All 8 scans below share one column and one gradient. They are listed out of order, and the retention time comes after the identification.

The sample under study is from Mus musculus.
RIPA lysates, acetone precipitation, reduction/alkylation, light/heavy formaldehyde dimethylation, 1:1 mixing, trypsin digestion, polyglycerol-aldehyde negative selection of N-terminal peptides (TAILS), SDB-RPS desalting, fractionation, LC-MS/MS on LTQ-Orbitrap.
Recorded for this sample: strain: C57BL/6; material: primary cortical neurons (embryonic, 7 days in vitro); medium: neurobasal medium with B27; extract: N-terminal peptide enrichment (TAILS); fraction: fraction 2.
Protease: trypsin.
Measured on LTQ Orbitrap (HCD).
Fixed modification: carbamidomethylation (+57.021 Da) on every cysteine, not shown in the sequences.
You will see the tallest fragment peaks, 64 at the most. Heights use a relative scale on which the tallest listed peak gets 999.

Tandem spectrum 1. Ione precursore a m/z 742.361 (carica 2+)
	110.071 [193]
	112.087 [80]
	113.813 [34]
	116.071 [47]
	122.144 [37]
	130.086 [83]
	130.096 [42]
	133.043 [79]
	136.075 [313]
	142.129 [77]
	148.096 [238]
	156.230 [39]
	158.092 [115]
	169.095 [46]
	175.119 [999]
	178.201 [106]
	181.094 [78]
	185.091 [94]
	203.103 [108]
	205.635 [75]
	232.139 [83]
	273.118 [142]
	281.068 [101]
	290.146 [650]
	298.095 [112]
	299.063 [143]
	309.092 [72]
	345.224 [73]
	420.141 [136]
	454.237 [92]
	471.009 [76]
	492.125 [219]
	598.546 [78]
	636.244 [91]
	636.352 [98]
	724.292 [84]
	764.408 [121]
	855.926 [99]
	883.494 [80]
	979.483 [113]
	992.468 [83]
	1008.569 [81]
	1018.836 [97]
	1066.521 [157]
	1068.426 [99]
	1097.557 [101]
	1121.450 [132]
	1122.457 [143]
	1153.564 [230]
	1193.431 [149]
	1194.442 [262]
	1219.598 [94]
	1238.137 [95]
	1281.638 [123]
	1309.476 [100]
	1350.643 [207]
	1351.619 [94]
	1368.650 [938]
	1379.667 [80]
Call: [+28.0313]-SSQSSSQQFSGIGR
Reliability: good
Not ruled out: none close
Identified fragments: 112.087: imm(R-NH3), 116.071: b1, 158.092: y1-NH3, 175.119: y1, 185.091: b2-H2O, 203.103: b2, 232.139: y2, 345.224: y3, 636.352: y6, 764.408: y7, 979.483: y9, 1066.521: y10, 1122.457: b11-NH3, 1153.564: y11, 1281.638: y12, 1350.643: y13-H2O, 1351.619: y13-NH3, 1368.650: y13
Retention time: 40.1 min

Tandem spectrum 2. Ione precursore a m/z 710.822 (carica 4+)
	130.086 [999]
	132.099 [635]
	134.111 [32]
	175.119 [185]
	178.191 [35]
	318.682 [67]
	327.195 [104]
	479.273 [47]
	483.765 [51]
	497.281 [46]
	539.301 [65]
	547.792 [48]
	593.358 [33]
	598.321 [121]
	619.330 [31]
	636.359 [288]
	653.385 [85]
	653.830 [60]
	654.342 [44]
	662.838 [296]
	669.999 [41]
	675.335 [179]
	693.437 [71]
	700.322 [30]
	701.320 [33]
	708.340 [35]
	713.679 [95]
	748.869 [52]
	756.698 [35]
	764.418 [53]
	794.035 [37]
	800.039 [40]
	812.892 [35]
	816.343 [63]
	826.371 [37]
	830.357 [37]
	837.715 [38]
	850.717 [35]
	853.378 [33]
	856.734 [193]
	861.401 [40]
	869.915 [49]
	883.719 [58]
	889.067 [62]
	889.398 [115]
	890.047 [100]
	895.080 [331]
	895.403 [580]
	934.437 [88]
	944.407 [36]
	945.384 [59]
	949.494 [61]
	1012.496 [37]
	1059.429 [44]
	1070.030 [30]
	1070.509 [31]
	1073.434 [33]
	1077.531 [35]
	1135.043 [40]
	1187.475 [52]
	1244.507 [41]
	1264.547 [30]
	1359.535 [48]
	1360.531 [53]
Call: [+28.0313]-EDGNEEDK[+28.0313]ENQGDETQGQQPPQRR
Reliability: good
Not ruled out: none close
Identified fragments: 130.086: a1, 175.119: y1, 318.682: y5-NH3++, 327.195: y5++, 479.273: PPQR internal, 483.765: y8++, 539.301: y4-NH3, 547.792: y9++, 598.321: y10++, 636.359: y5-NH3, 653.385: y5, 653.830: y11-H2O++, 662.838: y11++, 675.335: y17+++, 713.679: y18+++, 748.869: y13++, 756.698: y19+++, 764.418: y6-NH3, 812.892: y14++, 837.715: y21+++, 856.734: y22+++, 861.401: y15-NH3++, 869.915: y15++, 889.398: b23+++, 895.080: y23+++, 934.437: y16++, 949.494: y8-NH3, 1012.496: y17++, 1070.030: y18++
Retention time: 24.4 min

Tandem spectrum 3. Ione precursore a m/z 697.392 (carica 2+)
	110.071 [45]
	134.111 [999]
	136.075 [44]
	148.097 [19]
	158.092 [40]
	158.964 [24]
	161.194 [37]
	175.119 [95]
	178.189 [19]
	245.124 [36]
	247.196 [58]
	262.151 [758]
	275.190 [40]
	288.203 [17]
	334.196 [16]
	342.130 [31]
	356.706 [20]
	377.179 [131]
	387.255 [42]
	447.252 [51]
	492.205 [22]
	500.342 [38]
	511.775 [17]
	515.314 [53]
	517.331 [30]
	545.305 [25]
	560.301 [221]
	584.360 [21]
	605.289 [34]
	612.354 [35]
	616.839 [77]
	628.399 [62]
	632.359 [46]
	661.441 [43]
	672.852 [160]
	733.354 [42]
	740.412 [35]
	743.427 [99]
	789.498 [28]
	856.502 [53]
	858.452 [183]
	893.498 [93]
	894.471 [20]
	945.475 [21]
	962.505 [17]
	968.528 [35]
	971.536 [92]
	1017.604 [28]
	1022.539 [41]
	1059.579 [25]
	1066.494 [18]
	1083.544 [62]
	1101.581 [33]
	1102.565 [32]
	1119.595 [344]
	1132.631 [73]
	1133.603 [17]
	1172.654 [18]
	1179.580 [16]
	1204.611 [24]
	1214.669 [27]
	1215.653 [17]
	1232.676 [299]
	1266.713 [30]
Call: [+32.0564]-ELPEK[+32.0564]QIDDSR
Reliability: good
Not ruled out: none close
Identified fragments: 134.111: a1, 158.092: y1-NH3, 175.119: y1, 245.124: y2-NH3, 247.196: a2, 262.151: y2, 275.190: b2, 377.179: y3, 387.255: PEK[+32.0564] internal, 447.252: y7++, 492.205: y4, 500.342: LPEK[+32.0564] internal, 511.775: y8++, 515.314: PEK[+32.0564]Q internal, 517.331: K[+32.0564]QID internal, 560.301: y9++, 605.289: y5, 616.839: y10++, 628.399: PEK[+32.0564]QI internal, 661.441: b5, 733.354: y6, 743.427: PEK[+32.0564]QID internal, 789.498: b6, 893.498: y7, 1017.604: b8, 1022.539: y8, 1101.581: y9-H2O, 1102.565: y9-NH3, 1119.595: y9, 1132.631: b9, 1214.669: y10-H2O, 1215.653: y10-NH3, 1232.676: y10
Retention time: 36.7 min

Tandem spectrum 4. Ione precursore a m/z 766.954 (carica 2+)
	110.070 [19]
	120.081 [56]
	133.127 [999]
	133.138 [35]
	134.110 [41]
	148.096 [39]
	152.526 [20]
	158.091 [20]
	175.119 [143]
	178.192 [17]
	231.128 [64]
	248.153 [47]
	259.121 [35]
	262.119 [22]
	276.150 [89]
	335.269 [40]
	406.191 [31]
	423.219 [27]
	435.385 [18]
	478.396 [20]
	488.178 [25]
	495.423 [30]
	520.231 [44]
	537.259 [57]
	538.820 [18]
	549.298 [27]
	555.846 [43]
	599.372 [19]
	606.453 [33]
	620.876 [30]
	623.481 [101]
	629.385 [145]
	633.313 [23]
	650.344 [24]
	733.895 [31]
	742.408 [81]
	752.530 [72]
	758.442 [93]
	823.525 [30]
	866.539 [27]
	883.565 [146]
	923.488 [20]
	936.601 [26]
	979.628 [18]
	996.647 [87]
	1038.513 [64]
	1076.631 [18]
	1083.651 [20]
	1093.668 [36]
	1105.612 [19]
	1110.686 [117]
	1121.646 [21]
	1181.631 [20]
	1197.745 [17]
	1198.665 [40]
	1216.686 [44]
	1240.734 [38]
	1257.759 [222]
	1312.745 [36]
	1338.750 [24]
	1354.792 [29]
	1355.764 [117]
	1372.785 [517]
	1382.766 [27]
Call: [+32.0564]-QDFNLMEQK[+32.0564]K[+32.0564]R
Reliability: good
Not ruled out: none close
Identified fragments: 120.081: imm(F), 133.127: a1, 158.091: y1-NH3, 175.119: y1, 248.153: a2, 259.121: b2-NH3, 262.119: FN internal, 276.150: b2, 335.269: y2, 406.191: b3-NH3, 423.219: b3, 478.396: y3-NH3, 495.423: y3, 520.231: b4-NH3, 537.259: b4, 549.298: MEQK[+32.0564] internal, 555.846: y8++, 606.453: y4-NH3, 620.876: y9-NH3++, 623.481: y4, 629.385: y9++, 633.313: b5-NH3, 650.344: b5, 752.530: y5, 758.442: p-NH3++, 866.539: y6-NH3, 883.565: y6, 979.628: y7-NH3, 996.647: y7, 1093.668: y8-NH3, 1110.686: y8, 1240.734: y9-NH3, 1257.759: y9, 1354.792: y10-H2O, 1355.764: y10-NH3, 1372.785: y10
Retention time: 38.3 min

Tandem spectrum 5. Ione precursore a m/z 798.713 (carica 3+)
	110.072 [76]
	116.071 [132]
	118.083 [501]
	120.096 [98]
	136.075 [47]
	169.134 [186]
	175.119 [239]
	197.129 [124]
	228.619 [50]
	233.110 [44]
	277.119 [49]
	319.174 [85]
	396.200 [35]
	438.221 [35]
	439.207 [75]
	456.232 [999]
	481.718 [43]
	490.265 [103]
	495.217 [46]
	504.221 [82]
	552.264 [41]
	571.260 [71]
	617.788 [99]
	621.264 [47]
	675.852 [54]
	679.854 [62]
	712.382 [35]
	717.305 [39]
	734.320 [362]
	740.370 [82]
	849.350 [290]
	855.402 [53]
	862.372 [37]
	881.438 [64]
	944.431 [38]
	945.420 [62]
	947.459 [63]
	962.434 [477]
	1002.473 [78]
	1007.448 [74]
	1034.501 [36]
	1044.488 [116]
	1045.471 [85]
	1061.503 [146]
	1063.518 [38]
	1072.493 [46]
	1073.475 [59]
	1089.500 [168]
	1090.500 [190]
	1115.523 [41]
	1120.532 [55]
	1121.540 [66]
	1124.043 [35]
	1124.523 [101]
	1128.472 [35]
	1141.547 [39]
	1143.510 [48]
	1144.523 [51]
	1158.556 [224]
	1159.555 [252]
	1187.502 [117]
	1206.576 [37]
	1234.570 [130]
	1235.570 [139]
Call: [+32.0564]-DSFDDRGPSLNPVLDYDHGSR
Reliability: good
Not ruled out: none close
Identified fragments: 110.072: imm(H), 120.096: a1, 136.075: imm(Y), 169.134: PV-CO internal, 175.119: y1, 197.129: PV internal, 228.619: y4++, 319.174: y3, 438.221: y4-H2O, 439.207: y4-NH3, 456.232: y4, 481.718: y8++, 571.260: y5, 734.320: y6, 849.350: y7, 944.431: y8-H2O, 962.434: y8, 1061.503: y9, 1115.523: y20-NH3++, 1158.556: y10, 1159.555: y10 isotope
Retention time: 78.1 min

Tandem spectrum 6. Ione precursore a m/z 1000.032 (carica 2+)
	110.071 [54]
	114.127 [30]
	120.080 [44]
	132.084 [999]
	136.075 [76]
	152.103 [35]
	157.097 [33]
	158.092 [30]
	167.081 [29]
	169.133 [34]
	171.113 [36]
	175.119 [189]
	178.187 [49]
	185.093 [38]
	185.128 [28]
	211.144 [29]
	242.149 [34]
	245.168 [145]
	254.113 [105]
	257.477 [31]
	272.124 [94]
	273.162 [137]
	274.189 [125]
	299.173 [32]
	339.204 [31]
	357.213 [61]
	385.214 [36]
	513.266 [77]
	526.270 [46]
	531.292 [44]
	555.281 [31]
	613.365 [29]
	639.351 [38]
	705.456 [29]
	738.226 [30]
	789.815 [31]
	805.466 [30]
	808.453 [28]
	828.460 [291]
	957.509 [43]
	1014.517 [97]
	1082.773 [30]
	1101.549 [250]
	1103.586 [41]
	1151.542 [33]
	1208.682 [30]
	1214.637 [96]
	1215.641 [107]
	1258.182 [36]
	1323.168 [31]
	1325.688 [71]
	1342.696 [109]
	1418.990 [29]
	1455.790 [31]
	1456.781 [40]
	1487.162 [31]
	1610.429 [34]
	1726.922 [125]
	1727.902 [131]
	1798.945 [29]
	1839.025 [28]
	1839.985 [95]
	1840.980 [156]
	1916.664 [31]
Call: [+28.0313]-MLPSSIQISGEPLSGAEVR
Reliability: good
Not ruled out: none close
Identified fragments: 132.084: a1, 157.097: PS-CO internal, 158.092: y1-NH3, 167.081: PS-H2O internal, 175.119: y1, 185.093: PS internal, 211.144: LP internal, 242.149: IQ internal, 245.168: a2, 254.113: PSS-H2O internal, 272.124: PSS internal, 273.162: b2, 274.189: y2, 385.214: y3-H2O, 513.266: PSSIQ internal, 526.270: b5-H2O, 531.292: y5, 555.281: PLSGAE internal, 639.351: b6-H2O, 828.460: y8, 957.509: y9, 1014.517: y10, 1101.549: y11, 1214.637: y12, 1215.641: y12 isotope, 1325.688: y13-NH3, 1342.696: y13, 1455.790: y14, 1456.781: y14 isotope, 1726.922: y17, 1839.985: y18, 1840.980: y18 isotope
Retention time: 97.9 min

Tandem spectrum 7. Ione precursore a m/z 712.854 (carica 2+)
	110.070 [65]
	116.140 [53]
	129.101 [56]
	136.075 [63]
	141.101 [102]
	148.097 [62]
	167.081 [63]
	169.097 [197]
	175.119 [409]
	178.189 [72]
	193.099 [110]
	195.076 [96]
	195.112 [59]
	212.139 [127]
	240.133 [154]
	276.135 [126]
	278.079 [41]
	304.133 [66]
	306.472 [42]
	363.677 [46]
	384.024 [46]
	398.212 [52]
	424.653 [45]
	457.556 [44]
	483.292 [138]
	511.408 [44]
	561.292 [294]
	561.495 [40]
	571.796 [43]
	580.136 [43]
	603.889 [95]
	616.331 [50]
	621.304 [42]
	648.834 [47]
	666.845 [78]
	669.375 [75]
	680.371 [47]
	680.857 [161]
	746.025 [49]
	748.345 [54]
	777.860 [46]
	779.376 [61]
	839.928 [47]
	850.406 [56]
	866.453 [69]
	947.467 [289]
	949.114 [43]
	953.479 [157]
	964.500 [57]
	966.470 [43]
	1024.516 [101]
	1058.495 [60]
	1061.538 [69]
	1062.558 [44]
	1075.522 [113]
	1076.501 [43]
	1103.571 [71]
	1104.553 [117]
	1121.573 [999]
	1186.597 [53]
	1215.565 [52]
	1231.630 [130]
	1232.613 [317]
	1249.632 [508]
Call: [+28.0313]-M[+15.9949]QPASAK[+28.0313]WYDR
Reliability: good
Not ruled out: none close
Identified fragments: 136.075: imm(Y), 141.101: PA-CO internal, 169.097: PA internal, 175.119: y1, 240.133: b2-CH4SO, 276.135: a2, 304.133: b2, 398.212: y5++, 483.292: PASAK[+28.0313] internal, 561.292: y9++, 621.304: K[+28.0313]WYD internal, 669.375: PASAK[+28.0313]W internal, 680.857: p-CH4SO++, 866.453: y6, 953.479: y7, 1024.516: y8, 1103.571: y9-H2O, 1104.553: y9-NH3, 1121.573: y9, 1231.630: y10-H2O, 1232.613: y10-NH3, 1249.632: y10
Retention time: 36.4 min

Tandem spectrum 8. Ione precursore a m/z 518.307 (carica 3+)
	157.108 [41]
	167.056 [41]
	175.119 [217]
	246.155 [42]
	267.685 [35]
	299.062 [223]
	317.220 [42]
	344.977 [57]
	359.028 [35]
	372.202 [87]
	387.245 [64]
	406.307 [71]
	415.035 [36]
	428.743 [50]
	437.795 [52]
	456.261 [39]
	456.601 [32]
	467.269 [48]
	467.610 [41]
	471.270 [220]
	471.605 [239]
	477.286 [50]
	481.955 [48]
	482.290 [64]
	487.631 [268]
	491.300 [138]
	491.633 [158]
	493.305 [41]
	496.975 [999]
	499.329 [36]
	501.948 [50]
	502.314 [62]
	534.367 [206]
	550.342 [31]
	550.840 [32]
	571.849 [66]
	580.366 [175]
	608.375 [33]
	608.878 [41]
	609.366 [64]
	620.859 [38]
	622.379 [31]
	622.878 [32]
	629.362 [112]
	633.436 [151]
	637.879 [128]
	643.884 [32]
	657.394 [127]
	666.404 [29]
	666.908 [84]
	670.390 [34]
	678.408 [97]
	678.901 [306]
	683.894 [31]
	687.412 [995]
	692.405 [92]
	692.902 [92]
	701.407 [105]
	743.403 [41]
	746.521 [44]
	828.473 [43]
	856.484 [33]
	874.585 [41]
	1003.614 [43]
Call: [+32.0564]-M[+15.9949]VDREQLVQK[+32.0564]AR
Reliability: good
Not ruled out: none close
Identified fragments: 157.108: y1-H2O, 175.119: y1, 246.155: y2, 267.685: y4++, 317.220: y5++, 387.245: y9+++, 406.307: y3, 437.795: y7++, 493.305: y8-H2O++, 496.975: p-CH4SO+++, 502.314: y8++, 534.367: y4, 571.849: y9-NH3++, 580.366: y9++, 629.362: y10-NH3++, 633.436: y5, 637.879: y10++, 678.408: y11-H2O++, 678.901: y11-NH3++, 687.412: y11++, 743.403: b6-CH4SO, 746.521: y6, 856.484: b7-CH4SO, 874.585: y7, 1003.614: y8
Retention time: 30.3 min